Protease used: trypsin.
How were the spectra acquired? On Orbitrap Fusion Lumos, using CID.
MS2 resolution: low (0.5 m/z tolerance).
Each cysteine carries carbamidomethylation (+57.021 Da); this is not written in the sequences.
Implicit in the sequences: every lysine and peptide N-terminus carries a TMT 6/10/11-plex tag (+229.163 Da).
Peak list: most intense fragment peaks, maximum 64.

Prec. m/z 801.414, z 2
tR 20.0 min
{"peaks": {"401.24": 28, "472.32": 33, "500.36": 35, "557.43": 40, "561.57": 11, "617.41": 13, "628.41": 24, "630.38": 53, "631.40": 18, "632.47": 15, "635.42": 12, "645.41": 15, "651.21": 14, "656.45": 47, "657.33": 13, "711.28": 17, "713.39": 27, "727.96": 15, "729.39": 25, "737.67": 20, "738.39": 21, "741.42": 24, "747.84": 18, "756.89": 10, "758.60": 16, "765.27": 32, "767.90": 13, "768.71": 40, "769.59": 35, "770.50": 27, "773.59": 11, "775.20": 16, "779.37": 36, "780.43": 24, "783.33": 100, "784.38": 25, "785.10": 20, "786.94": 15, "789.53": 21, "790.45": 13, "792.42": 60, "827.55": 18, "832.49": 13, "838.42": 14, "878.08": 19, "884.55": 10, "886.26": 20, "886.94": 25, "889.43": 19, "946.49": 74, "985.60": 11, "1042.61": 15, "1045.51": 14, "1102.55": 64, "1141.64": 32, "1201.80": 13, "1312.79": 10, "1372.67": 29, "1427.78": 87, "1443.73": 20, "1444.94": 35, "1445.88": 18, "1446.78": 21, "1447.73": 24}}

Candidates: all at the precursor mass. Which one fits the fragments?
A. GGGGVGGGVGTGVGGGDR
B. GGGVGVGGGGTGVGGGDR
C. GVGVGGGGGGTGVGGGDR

B: GGGVGVGGGGTGVGGGDR. Totals of matched b and y ions: 14 for A, 21 for B and 15 for C.

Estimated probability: 99%
Peak identities: 401.24 = b(3); 472.32 = a(4); 500.36 = b(4); 557.43 = b(5); 617.41 = y(7); 628.41 = a(6); 656.45 = b(6); 657.33 = b(6) M+1; 713.39 = b(7); 770.50 = b(8); 792.42 = p-H2O++; 827.55 = b(9); 832.49 = y(10); 884.55 = b(10); 889.43 = y(11); 946.49 = y(12); 985.60 = b(11); 1042.61 = b(12); 1045.51 = y(13); 1102.55 = y(14); 1141.64 = b(13); 1312.79 = b(16); 1427.78 = b(17)